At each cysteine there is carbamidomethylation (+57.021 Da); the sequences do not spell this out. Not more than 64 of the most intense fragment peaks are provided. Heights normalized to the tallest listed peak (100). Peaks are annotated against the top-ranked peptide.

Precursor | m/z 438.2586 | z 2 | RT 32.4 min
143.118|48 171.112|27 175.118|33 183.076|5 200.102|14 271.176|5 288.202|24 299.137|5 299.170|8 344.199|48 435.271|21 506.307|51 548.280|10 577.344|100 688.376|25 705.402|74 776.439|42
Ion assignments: 175.118 y(1) +R, 288.202 y(2) +L, 435.271 y(3) +F, 506.307 y(4) +A, 577.344 y(5) +A, 705.402 y(6) +Q, 776.439 y(7) +A, 171.112 b(2) +VA, 299.170 b(3) +Q, 688.376 y(6)-NH3, 143.118 a(2), 271.176 a(3), 200.102 internal AQ
Leading candidate: VAQAAFLR 0.99
Modified residues: none; Formula: C40H66N12O10; Calculated mass: 874.5025 Da; Backbone bonds with an ion: 7 of 7; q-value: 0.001; Stretches of unproven order: none

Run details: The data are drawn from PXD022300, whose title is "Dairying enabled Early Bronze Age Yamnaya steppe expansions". The sample: organism: Homo sapiens; material: dental calculus (ancient). Digestion enzyme: trypsin. Spectra from Q Exactive HF.